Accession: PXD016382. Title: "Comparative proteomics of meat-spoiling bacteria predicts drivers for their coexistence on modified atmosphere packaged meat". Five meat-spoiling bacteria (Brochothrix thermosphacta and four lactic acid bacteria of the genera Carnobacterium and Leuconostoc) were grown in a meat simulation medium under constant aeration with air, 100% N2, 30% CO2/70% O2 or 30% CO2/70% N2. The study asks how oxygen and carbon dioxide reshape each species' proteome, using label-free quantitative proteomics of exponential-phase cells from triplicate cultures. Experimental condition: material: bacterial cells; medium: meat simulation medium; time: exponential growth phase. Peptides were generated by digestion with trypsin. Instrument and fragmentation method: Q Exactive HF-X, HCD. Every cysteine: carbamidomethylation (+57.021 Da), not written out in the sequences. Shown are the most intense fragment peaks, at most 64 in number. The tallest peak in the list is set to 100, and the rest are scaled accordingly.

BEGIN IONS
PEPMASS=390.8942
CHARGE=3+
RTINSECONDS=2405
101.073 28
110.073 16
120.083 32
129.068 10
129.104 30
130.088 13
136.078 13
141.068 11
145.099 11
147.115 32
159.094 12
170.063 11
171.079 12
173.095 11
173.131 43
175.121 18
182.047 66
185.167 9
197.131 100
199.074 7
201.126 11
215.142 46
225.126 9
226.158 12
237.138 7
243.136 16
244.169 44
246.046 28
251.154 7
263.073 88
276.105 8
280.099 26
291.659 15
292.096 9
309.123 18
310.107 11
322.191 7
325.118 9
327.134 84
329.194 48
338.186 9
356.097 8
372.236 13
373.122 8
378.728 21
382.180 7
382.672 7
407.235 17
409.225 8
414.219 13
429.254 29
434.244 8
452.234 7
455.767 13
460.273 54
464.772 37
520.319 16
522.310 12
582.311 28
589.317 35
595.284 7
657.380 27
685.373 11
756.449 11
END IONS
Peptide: ELATVHLYPK, probability 99%
Modifications: none
Elemental formula: C55H87N13O15
Intensity explained: 34%
Bonds covered: 8 of 9
From protein: Peptidase (CNY62_04245, A0A1D2LLM6)
Residues: 176-185
Species: Brochothrix thermosphacta
Precursor neutral mass: 1169.661 Da
Order taken from the database: E1-L2
Labelled peaks: 110.07 H immonium, 129.10 y1-H2O, 130.09 y1-NH3, 136.08 Y immonium, 147.12 y1, 215.14 a2, 225.13 b2-H2O, 226.16 y2-H2O, 243.14 b2, 244.17 y2, 329.19 y5++, 338.19 internal TVH, 378.73 y6++, 407.24 y3, 409.23 internal ATVH, 414.22 internal HLY, 429.25 y7++, 455.77 y8-H2O++, 464.77 y8++, 520.32 y4, 657.38 y5, 756.45 y6